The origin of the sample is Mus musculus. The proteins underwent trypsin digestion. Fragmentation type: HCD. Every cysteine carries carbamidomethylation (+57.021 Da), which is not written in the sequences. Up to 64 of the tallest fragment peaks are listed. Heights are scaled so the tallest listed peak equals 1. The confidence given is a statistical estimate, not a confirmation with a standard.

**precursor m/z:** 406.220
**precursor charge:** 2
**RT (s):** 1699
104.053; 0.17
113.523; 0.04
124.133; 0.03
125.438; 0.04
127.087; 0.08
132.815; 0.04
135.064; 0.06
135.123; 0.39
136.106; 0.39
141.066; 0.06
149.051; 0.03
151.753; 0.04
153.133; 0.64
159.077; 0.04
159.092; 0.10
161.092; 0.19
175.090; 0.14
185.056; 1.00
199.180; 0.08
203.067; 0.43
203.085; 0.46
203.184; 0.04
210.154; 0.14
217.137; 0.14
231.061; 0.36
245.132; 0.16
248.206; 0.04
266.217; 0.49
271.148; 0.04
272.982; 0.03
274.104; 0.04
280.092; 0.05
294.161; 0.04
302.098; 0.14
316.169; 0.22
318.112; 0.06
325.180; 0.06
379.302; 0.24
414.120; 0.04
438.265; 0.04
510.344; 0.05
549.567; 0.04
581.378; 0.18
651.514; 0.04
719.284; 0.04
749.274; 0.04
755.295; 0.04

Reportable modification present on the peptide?
Yes. To report: a heavy SILAC label on K7.

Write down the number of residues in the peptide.
Its length is 7 residues.

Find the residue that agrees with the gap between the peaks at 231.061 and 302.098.
The two peaks differ by 71.037; this matches alanine (A), residue mass 71.037.

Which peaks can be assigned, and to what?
[(153.133, "y(1)"), (266.217, "y(2)"), (379.302, "y(3)"), (510.344, "y(4)"), (581.378, "y(5)"), (231.061, "b(2)"), (302.098, "b(3)"), (135.123, "y(1)-H2O"), (136.106, "y(1)-NH3"), (248.206, "y(2)-H2O"), (203.067, "a(2)"), (274.104, "a(3)"), (175.090, "AM-CO internal"), (203.085, "AM internal"), (217.137, "ML-CO internal"), (245.132, "ML internal"), (316.169, "AML internal"), (318.112, "DAM internal"), (104.053, "Imm-M")]

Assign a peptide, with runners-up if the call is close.
1. DDAMLLK(+6) [0.99]

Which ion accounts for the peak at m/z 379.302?
At m/z 379.302: y(3), corresponding to the last 3 residues (LLK), charge 1+.

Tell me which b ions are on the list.
b2 and b3.